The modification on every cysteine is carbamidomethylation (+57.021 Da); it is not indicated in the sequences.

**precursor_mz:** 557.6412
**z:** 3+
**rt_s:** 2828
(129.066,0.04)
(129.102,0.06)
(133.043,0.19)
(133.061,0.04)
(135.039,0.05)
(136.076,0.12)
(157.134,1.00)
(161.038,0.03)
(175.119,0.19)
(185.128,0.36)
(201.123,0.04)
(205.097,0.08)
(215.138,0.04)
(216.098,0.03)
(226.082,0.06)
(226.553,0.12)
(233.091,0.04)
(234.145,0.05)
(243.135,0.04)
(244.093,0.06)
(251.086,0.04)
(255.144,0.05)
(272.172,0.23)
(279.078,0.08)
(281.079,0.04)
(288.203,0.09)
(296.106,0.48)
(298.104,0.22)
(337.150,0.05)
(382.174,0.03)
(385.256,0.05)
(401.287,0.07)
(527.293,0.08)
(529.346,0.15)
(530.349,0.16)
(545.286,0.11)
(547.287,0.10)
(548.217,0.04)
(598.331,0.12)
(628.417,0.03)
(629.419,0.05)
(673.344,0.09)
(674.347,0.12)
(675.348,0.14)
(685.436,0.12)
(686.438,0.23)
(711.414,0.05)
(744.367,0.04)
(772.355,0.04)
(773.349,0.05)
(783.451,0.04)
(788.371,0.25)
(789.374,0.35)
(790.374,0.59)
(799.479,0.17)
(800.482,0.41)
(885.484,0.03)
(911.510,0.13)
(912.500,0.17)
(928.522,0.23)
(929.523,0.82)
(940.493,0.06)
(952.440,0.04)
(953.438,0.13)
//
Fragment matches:
234.145,y2
527.293,b4
598.331,b5
711.414,b6
129.102,y1-H2O
255.144,b4-H2O++
Peptide candidates:
#1 RIQEALENEQLLSK (90%)
Theoretical neutral mass: 1669.8999 Da
Error: +1.1 ppm
Cleavages seen: 4 of 13
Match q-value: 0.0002
Measured neutral mass: 1669.902 Da

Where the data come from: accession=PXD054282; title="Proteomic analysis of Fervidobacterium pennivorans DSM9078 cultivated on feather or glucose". The sample was obtained from Fervidobacterium pennivorans DSM 9078. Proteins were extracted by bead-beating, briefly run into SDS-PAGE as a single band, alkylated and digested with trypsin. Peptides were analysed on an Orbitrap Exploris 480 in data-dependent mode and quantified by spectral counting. The sample: strain: DSM 9078; genome: CP003260. Protein cleavage by trypsin. MS instrument: Orbitrap Exploris 480.